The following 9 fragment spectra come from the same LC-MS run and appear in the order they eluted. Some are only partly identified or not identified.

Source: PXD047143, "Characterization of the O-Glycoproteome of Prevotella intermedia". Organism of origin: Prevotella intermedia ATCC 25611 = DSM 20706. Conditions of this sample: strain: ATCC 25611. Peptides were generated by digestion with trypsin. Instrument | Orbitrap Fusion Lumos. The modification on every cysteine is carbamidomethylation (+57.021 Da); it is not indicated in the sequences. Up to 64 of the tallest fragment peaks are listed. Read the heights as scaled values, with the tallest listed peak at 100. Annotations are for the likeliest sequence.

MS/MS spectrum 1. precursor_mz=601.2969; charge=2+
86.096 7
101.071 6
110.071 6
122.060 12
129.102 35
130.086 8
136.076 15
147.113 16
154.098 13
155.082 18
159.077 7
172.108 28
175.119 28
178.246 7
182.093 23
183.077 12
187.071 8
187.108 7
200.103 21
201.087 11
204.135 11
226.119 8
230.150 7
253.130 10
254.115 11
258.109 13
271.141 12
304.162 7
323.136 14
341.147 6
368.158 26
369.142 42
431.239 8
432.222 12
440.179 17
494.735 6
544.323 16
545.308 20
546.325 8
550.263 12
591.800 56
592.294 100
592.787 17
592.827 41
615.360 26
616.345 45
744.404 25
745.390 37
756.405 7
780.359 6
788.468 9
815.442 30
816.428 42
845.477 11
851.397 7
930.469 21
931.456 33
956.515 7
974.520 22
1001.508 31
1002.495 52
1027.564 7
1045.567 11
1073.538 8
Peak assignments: 175.119 (y1), 304.162 (y2), 432.222 (y3), 545.308 (y4), 616.345 (y5), 745.390 (y6), 816.428 (y7), 931.456 (y8), 1002.495 (y9), 1073.538 (y10), 200.103 (b2), 271.141 (b3), 182.093 (b2-H2O), 183.077 (b2-NH3), 253.130 (b3-H2O), 254.115 (b3-NH3), 368.158 (b4-H2O), 369.142 (b4-NH3), 440.179 (b5-NH3), 101.071 (a1), 172.108 (a2), 592.294 (precursor-H2O^2+), 592.787 (precursor-NH3^2+), 159.077 (AD-CO internal), 187.071 (AD internal), 201.087 (AE internal), 258.109 (QQ[Deamidated] internal), 86.096 (L/I immonium)
Plausible peptides:
  QAADAEALQQ[Deamidated]R, probability 0.90
  QAADAEALQ[Deamidated]QR, probability 0.05
Error: +4.8 ppm
Residues whose order the peaks leave open: none

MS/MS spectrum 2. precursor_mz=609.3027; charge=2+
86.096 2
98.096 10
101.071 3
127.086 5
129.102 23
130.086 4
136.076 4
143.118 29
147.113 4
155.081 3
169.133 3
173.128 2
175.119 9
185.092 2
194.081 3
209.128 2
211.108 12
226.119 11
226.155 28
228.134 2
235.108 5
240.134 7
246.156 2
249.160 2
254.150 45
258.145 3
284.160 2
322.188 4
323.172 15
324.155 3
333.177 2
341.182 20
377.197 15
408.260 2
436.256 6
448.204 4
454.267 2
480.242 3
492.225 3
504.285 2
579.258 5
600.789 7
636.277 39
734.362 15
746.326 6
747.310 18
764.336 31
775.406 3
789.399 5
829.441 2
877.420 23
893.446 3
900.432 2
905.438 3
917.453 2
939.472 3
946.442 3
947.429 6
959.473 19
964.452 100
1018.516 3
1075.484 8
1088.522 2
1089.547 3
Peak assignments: 175.119 (y1), 246.156 (y2), 377.197 (y3), 492.225 (y4), 579.258 (y5), 636.277 (y6), 764.336 (y7), 877.420 (y8), 964.452 (y9), 254.150 (b2), 341.182 (b3), 454.267 (b4), 746.326 (y7-H2O), 747.310 (y7-NH3), 946.442 (y9-H2O), 947.429 (y9-NH3), 1075.484 (y10-NH3), 323.172 (b3-H2O), 324.155 (b3-NH3), 436.256 (b4-H2O), 98.096 (a1), 226.155 (a2), 600.789 (precursor-NH3^2+), 86.096 (L/I immonium), 101.071 (Q immonium)
Plausible peptides:
  [Delta:H(2)C(2)]-VQSLQGSDMAR, probability 0.85
Error: +3.1 ppm
Residues whose order the peaks leave open: V1-Q2

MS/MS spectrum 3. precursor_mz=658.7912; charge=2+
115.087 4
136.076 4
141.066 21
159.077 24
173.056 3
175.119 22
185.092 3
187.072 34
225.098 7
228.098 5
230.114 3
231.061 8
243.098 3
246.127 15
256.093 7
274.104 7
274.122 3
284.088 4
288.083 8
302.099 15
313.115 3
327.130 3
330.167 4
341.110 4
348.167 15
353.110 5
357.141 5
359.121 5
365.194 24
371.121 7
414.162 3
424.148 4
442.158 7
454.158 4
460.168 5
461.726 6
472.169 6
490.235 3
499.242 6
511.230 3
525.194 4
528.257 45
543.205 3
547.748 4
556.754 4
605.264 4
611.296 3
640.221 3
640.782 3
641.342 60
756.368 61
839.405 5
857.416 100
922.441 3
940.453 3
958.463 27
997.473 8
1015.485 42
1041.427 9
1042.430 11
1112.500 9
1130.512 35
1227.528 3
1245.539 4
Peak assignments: 175.119 (y1), 365.194 (y2), 528.257 (y3), 641.342 (y4), 756.368 (y5), 857.416 (y6), 958.463 (y7), 1015.485 (y8), 1130.512 (y9), 1245.539 (y10), 187.072 (b2), 302.099 (b3), 359.121 (b4), 460.168 (b5), 348.167 (y2-NH3), 511.230 (y3-NH3), 839.405 (y6-H2O), 940.453 (y7-H2O), 997.473 (y8-H2O), 499.242 (y8-H2O^2+), 1112.500 (y9-H2O), 556.754 (y9-H2O^2+), 1227.528 (y10-H2O), 284.088 (b3-H2O), 341.110 (b4-H2O), 442.158 (b5-H2O), 543.205 (b6-H2O), 159.077 (a2), 274.104 (a3), 173.056 (DG internal), 231.061 (DD internal), 288.083 (DDG internal), 330.167 (TDL internal), 136.076 (Y immonium)
Plausible peptides:
  ADDGTTDLYW[Trp->Kynurenin]R, probability 0.90
Error: -0.2 ppm
Residues whose order the peaks leave open: none

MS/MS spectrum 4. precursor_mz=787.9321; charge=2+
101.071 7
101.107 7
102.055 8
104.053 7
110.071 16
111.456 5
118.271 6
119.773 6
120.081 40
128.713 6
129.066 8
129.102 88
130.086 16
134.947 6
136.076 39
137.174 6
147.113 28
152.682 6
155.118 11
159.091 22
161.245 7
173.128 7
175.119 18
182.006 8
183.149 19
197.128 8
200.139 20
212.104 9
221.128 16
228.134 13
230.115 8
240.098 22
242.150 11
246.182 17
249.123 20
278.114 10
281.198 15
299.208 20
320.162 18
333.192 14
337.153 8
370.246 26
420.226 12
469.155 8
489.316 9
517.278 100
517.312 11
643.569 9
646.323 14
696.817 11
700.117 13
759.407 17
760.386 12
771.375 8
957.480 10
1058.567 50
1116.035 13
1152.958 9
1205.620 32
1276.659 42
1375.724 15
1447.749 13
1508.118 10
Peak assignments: 147.113 (y1), 333.192 (y2), 420.226 (y3), 517.278 (y4), 646.323 (y5), 759.407 (y6), 1205.620 (y10), 1276.659 (y11), 1375.724 (y12), 200.139 (b2), 299.208 (b3), 370.246 (b4), 517.312 (b5), 129.102 (y1-H2O), 130.086 (y1-NH3), 281.198 (b3-H2O), 101.107 (a1), 489.316 (a5), 242.150 (AVA internal), 102.055 (E immonium), 120.081 (F immonium), 159.091 (W immonium)
Plausible peptides:
  KAVAFGEILEPSWK, probability 0.99
Error: -0.5 ppm
Residues whose order the peaks leave open: K1-A2, G6-I8

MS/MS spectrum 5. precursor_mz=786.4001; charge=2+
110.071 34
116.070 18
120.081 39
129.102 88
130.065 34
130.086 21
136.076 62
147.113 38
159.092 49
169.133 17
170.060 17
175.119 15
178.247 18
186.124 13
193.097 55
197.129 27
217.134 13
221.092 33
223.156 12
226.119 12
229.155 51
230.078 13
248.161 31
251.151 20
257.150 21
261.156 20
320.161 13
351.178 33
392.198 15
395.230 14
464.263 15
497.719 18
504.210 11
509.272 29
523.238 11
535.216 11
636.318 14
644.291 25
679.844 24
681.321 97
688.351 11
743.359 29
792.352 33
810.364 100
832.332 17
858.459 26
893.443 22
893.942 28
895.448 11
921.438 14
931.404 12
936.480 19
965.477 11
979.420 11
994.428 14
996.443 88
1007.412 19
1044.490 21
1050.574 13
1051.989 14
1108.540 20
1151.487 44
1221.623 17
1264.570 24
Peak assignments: 147.113 (y1), 261.156 (y2), 392.198 (y3), 523.238 (y4), 636.318 (y5), 965.477 (y8), 1108.540 (y9), 1221.623 (y10), 679.844 (y11^2+), 351.178 (b3), 464.263 (b4), 936.480 (b8), 129.102 (y1-H2O), 130.086 (y1-NH3), 186.124 (a2), 110.071 (H immonium)
Plausible peptides:
  NVHLE[Methyl]TLDLMMNK, probability 0.90
Error: +0.6 ppm
Residues whose order the peaks leave open: N1-V2, T6-D8

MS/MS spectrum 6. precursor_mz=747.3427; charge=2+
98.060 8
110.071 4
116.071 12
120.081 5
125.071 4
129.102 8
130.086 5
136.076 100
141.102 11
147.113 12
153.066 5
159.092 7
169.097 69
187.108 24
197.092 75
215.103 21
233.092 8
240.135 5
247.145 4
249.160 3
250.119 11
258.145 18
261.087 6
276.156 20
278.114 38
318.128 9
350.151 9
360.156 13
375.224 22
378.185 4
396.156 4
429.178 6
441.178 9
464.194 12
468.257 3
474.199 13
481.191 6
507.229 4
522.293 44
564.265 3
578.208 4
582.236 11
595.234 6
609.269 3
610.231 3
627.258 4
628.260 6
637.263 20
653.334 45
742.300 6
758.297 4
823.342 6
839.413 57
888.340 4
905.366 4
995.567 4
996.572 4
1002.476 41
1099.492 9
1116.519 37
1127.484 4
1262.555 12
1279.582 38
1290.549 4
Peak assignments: 147.113 (y1), 276.156 (y2), 375.224 (y3), 522.293 (y4), 653.334 (y5), 839.413 (y6), 1002.476 (y7), 1116.519 (y8), 1279.582 (y9), 215.103 (b2), 129.102 (y1-H2O), 130.086 (y1-NH3), 258.145 (y2-H2O), 1099.492 (y8-NH3), 1262.555 (y9-NH3), 197.092 (b2-H2O), 360.156 (b3-H2O), 474.199 (b4-H2O), 637.263 (b5-H2O), 823.342 (b6-H2O), 116.071 (a1), 187.108 (a2), 247.145 (FV internal), 250.119 (YN-CO internal), 278.114 (YN internal), 318.128 (WM internal), 350.151 (YW internal), 378.185 (MFV internal), 441.178 (YNY internal), 464.194 (NYW internal), 481.191 (YWM internal), 507.229 (MFVE internal), 564.265 (WMFV internal), 595.234 (NYWM internal), 627.258 (YNYW internal), 628.260 (YWMF internal), 120.081 (F immonium), 136.076 (Y immonium), 159.092 (W immonium)
Plausible peptides:
  [Acetyl]-TAYNYWMFVEK, probability 0.60

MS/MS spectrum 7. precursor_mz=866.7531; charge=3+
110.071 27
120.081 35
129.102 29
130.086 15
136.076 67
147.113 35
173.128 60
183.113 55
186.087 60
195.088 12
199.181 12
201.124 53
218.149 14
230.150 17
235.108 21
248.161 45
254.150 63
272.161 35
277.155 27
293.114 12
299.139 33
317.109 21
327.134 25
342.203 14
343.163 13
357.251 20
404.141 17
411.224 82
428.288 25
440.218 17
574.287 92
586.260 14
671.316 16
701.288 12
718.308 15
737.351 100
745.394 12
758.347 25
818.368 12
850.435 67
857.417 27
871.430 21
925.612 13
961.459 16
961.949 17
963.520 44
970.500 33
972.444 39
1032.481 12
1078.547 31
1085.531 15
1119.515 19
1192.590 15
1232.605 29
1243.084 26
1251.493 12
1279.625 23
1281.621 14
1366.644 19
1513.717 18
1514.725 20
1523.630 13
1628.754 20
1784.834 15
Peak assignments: 147.113 (y1), 248.161 (y2), 411.224 (y3), 574.287 (y4), 737.351 (y5), 850.435 (y6), 963.520 (y7), 1078.547 (y8), 1192.590 (y9), 1279.625 (y10), 1366.644 (y11), 1513.717 (y12), 1628.754 (y13), 1784.834 (y15), 961.459 (y16^2+), 1243.084 (y21^2+), 201.124 (b2), 272.161 (b3), 871.430 (b8), 970.500 (b9), 1085.531 (b10), 1232.605 (b11), 818.368 (b15^2+), 129.102 (y1-H2O), 130.086 (y1-NH3), 230.150 (y2-H2O), 183.113 (b2-H2O), 254.150 (b3-H2O), 173.128 (a2), 195.088 (HG internal), 235.108 (FS internal), 277.155 (LY internal), 293.114 (YE internal), 299.139 (YY-CO internal), 317.109 (SND internal), 327.134 (YY internal), 342.203 (DLL internal), 343.163 (NDL internal), 404.141 (SSND internal), 440.218 (LYY internal), 110.071 (H immonium), 120.081 (F immonium), 136.076 (Y immonium), 1514.725 (y12 13C)
Plausible peptides:
  ISALYEHGVN[Deamidated]FSSNDLLYYYTK, probability 0.99
Error: +1.9 ppm
Residues whose order the peaks leave open: L4-E6

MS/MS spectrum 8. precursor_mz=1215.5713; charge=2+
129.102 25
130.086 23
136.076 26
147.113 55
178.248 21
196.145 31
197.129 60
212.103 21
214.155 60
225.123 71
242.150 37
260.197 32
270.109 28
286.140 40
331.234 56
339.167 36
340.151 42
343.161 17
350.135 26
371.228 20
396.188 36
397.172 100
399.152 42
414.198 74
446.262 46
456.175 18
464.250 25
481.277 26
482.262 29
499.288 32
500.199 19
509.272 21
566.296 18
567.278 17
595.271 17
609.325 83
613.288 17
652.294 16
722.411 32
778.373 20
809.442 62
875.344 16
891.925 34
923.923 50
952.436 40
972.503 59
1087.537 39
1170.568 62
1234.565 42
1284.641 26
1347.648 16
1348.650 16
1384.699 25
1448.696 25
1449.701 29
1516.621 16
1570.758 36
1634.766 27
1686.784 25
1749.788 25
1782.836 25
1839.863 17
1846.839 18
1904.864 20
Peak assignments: 147.113 (y1), 260.197 (y2), 331.234 (y3), 446.262 (y4), 609.325 (y5), 722.411 (y6), 809.442 (y7), 972.503 (y8), 1087.537 (y9), 1234.565 (y10), 1347.648 (y11), 1448.696 (y12), 1634.766 (y14), 1749.788 (y15), 1846.839 (y16), 923.923 (y16^2+), 952.436 (y17^2+), 242.150 (b2), 414.198 (b4), 129.102 (y1-H2O), 130.086 (y1-NH3), 1170.568 (y10-CH4SO), 1384.699 (y12-CH4SO), 1570.758 (y14-CH4SO), 1782.836 (y16-CH4SO), 891.925 (y16-CH4SO^2+), 1839.863 (y17-CH4SO), 225.123 (b2-NH3), 339.167 (b3-H2O), 340.151 (b3-NH3), 396.188 (b4-H2O), 397.172 (b4-NH3), 509.272 (b5-H2O), 566.296 (b6-H2O), 567.278 (b6-NH3), 778.373 (b8-H2O), 214.155 (a2), 270.109 (GPN[Deamidated] internal), 286.140 (LDG internal), 343.161 (DGLG internal), 350.135 (YDA internal), 399.152 (PN[Deamidated]GE internal), 500.199 (PN[Deamidated]GET internal), 136.076 (Y immonium), 1348.650 (y11 13C), 1449.701 (y12 13C)
Plausible peptides:
  QLDGLGPN[Deamidated]GETIM[Oxidation]DYSIYDAIK, probability 0.99
Error: -1.1 ppm
Residues whose order the peaks leave open: Q1-L2, D3-G4, G9-E10

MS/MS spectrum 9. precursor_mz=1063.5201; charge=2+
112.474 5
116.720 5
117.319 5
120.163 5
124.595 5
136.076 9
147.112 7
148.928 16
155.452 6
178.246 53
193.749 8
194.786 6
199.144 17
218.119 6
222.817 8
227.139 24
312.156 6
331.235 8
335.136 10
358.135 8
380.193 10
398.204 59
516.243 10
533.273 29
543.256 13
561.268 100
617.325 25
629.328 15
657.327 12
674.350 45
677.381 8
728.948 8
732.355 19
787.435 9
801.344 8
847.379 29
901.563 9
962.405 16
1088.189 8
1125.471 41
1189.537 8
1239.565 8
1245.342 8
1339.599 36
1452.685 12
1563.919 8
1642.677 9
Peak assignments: 147.112 (y1), 331.235 (y3), 617.325 (y6), 732.355 (y7), 847.379 (y8), 962.405 (y9), 1125.471 (y10), 1339.599 (y12), 1452.685 (y13), 227.139 (b2), 398.204 (b4), 561.268 (b5), 674.350 (b6), 787.435 (b7), 380.193 (b4-H2O), 543.256 (b5-H2O), 657.327 (b6-NH3), 199.144 (a2), 533.273 (a5), 335.136 (GNY internal), 358.135 (GNDA internal), 136.076 (Y immonium)
Plausible peptides:
  [Delta:H(2)C(2)]-ISGNYLLTIYDDDGNDAIK, probability 0.85
Error: +1.9 ppm
Residues whose order the peaks leave open: I1-S2, G3-N4, T8-I9, G14-D16, A17-I18